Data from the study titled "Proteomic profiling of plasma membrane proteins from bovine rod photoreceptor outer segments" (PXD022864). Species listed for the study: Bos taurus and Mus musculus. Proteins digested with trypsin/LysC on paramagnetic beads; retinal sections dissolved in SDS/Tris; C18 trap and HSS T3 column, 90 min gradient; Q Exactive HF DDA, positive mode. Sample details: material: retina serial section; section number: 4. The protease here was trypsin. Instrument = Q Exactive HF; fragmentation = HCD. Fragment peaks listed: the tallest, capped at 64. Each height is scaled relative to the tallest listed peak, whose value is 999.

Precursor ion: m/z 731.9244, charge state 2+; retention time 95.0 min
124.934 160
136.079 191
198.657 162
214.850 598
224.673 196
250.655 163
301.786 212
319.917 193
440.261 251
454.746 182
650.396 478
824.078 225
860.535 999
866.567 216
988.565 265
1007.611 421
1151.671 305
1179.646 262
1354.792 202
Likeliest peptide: VALGDFPLPLAPPR
Match confidence: very likely
PTMs: none; Chemical formula: C70H111N17O17; Calculated monoisotopic mass: 1461.8344 Da; Intensity explained: 42%; Species: Mus musculus
Explained peaks: 440.26 [y4] | 650.40 [y6] | 860.54 [y8] | 1007.61 [y9] | 1179.65 [y11]